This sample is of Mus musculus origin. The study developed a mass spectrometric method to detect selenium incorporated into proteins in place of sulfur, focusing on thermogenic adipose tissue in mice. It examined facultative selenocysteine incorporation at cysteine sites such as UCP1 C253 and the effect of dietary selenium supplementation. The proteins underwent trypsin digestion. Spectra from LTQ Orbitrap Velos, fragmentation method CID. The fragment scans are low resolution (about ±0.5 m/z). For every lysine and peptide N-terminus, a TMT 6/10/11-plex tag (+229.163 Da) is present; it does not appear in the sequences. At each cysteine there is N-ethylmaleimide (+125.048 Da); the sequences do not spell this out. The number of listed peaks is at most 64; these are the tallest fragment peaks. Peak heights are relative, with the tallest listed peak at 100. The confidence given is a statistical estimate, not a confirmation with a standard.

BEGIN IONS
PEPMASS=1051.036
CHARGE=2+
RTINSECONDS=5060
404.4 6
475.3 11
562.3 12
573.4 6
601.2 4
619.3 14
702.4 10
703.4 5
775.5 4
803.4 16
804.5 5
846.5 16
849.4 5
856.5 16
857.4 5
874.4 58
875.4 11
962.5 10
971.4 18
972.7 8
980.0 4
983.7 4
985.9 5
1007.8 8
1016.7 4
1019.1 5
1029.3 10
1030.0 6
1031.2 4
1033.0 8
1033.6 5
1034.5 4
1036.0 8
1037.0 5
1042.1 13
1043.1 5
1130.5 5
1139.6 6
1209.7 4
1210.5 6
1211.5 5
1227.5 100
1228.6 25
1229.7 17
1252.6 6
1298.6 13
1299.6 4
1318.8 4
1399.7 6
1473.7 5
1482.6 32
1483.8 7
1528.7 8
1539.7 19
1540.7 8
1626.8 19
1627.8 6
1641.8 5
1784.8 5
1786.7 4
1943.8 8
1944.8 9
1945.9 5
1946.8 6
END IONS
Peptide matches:
1. SSASGPSAPPALFELCGR, 99%
Calculated monoisotopic mass: 2100.0513 Da | Backbone bonds with an ion: 14 of 17 | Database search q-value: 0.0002 | Source protein: Leucine-rich repeat-containing protein 41 (Lrrc41, Q8K1C9) | Organism: Mus musculus
Ions assigned: 404.4: b2 | 475.3: b3 | 562.3: b4 | 573.4: y4 | 601.2: b5-H2O | 619.3: b5 | 702.4: y5 | 703.4: y5 iso1 | 775.5: a7 | 803.4: b7 | 804.5: b7 iso1 | 846.5: a8 | 849.4: y6 | 856.5: b8-H2O | 874.4: b8 | 875.4: b8 iso1 | 962.5: y7 | 971.4: b9 | 1033.6: y8 | 1042.1: p-H2O^2+ | 1130.5: y9 | 1139.6: b11 | 1209.7: y10-H2O | 1210.5: y10-NH3 | 1211.5: y10-NH3 iso1 | 1227.5: y10 | 1228.6: y10 iso1 | 1252.6: b12 | 1298.6: y11 | 1299.6: y11 iso1 | 1399.7: b13 | 1482.6: y13 | 1483.8: y13 iso1 | 1528.7: b14 | 1539.7: y14 | 1540.7: y14 iso1 | 1626.8: y15 | 1627.8: y15 iso1 | 1641.8: b15 | 1784.8: y17